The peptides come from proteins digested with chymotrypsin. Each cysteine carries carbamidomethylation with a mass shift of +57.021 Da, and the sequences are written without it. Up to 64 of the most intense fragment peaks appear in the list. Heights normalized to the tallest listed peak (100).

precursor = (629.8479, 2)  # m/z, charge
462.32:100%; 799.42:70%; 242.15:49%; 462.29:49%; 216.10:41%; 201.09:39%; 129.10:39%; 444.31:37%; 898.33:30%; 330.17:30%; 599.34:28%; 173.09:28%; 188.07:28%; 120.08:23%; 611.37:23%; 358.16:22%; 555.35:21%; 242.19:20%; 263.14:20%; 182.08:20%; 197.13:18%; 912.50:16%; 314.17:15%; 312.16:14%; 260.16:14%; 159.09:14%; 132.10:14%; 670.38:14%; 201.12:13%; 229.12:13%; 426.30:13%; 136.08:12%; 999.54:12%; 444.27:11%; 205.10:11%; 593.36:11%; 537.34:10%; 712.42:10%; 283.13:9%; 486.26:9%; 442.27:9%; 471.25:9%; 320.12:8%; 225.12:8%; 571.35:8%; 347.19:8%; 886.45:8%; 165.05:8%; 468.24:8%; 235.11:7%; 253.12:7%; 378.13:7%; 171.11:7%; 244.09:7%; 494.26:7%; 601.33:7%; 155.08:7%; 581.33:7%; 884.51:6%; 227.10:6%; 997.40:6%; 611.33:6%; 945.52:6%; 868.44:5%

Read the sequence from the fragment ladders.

Precursor: m/z 629.8479; charge: 2+; neutral mass: 1257.681 Da.

Beginning at water plus a proton (19.018), read the y ions from the C-terminus:
y1 132.10: +113.08 = L/I
y2 260.16: +128.06 = Q
y3 347.19: +87.03 = S
y? 945.52: +598.33 = a gap, left open
MH+ - last y ion: 313.17 = a gap, left open

Stepping through the b ions from the N-terminus, beginning from a proton (1.007):
b2 201.09: +200.08 = a gap that could be A + E
b3 314.17: +113.08 = L/I
b4 442.27: +128.10 = K
b5 555.35: +113.08 = L/I
b6 670.38: +115.03 = D
b7 799.42: +129.04 = E
b8 912.50: +113.08 = L/I
b9 999.54: +87.04 = S
Going from the last b ion to the whole peptide (MH+ minus water): 241.14 = a gap that could be L/I + Q

Sequence with mass gaps: {200.08}LKLDELSQL. Mass does not tell L from I, so L stands for either.

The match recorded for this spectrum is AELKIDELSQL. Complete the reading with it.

200.08: AE, 200.080 by calculation
Total: 1257.682 Da calculated, 1257.681 Da from the precursor.

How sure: 0.99
Fragment assignments: 799.42 -> b7, 242.15 -> y2-H2O, 201.09 -> b2, 330.17 -> y3-NH3, 173.09 -> a2, 358.16 -> internal IDE, 555.35 -> b5, 912.50 -> b8, 314.17 -> b3, 260.16 -> y2, 132.10 -> y1, 670.38 -> b6, 999.54 -> b9, 537.34 -> b5-H2O, 486.26 -> internal KIDE, 442.27 -> b4, 471.25 -> internal IDEL, 347.19 -> y3, 884.51 -> a8, 945.52 -> y8